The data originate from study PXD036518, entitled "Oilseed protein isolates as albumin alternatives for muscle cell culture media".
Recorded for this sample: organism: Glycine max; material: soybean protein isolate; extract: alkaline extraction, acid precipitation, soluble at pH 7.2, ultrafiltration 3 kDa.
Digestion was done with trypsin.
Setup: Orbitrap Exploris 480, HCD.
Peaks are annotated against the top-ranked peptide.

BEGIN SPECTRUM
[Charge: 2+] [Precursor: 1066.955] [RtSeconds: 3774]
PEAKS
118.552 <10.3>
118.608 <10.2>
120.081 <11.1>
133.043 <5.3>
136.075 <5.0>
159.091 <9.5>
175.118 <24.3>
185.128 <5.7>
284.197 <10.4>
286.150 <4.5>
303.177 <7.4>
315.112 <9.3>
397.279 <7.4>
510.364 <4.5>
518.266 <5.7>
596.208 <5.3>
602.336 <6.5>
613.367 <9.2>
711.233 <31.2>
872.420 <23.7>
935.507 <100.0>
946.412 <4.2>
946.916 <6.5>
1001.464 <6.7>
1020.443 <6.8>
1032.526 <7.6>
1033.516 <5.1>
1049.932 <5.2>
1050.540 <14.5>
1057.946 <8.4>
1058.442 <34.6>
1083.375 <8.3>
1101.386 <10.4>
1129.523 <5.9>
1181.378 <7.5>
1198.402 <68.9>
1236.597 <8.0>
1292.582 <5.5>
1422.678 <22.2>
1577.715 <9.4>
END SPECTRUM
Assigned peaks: 175.118 = y(1) +R; 303.177 = y(2) +Q; 602.336 = y(4) +WI; 935.507 = y(7) +GYI; 1050.540 = y(8) +D; 1236.597 = y(10) +GE; 1422.678 = y(11) +W; 596.208 = b(5); 711.233 = b(6) +D; 1083.375 = b(9) +WGE; 1198.402 = b(10) +D; 286.150 = y(2)-NH3; 1032.526 = y(8)-H2O; 1033.516 = y(8)-NH3; 1181.378 = b(10)-NH3; 1057.946 = precursor-H2O^2; 1058.442 = precursor-NH3^2; 136.075 = Y immonium; 159.091 = W immonium
Best candidate: NSWGEDWGEDGYIWIQR plus a sodium ion in place of a proton (+21.982 Da), site not determined
Match probability: 0.90
Organism: Glycine max
Measured neutral mass: 2131.895 Da